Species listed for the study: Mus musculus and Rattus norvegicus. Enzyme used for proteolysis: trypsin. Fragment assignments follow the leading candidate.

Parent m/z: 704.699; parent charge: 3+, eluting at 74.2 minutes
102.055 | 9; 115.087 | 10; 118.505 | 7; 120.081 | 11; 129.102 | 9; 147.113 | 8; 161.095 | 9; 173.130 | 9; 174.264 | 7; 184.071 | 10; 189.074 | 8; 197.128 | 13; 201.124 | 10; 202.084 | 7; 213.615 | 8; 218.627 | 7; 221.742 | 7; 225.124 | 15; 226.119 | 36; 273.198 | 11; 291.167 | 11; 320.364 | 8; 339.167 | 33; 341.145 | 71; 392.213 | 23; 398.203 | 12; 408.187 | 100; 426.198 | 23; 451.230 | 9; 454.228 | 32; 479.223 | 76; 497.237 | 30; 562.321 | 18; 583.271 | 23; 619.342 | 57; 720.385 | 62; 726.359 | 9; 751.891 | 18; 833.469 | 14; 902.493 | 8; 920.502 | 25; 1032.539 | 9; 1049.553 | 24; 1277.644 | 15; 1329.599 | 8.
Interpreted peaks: 147.11 is y1 +K; 291.17 is y3 +GS; 392.21 is y4 +T; 562.32 is y6 +GL; 619.34 is y7 +G; 720.39 is y8 +T; 833.47 is y9 +L; 920.50 is y10 +S; 1049.55 is y11 +E; 1277.64 is y13 +DI; 751.89 is y15^2 +PQ; 225.12 is b2 +[-17.0265]-QL; 339.17 is b3 +N; 426.20 is b4 +S; 497.24 is b5 +A; 129.10 is y1-18; 902.49 is y10-18; 1032.54 is y11-17; 408.19 is b4-18; 479.22 is b5-18; 197.13 is a2; 398.20 is a4; 173.13 is SL-28 internal; 184.07 is NS-18 internal; 201.12 is SL internal; 202.08 is NS internal; 226.12 is PQ internal; 341.15 is PQD internal; 454.23 is LPQD internal; 583.27 is PQDIE internal; 102.06 is imm. E
Candidates, best first:
1. [-17.0265]-QLNSALPQDIESLTGGLTGSK | 99%
Modified residues: cyclisation to pyroglutamate on the N-terminus
Calculated mass: 2111.0746 Da
Explained intensity: 87%
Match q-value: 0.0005
Observed mass: 2111.075 Da
Residues the ladder does not order: Q1-L2, P7-Q8, D9-I10, G16-L17, G19-S20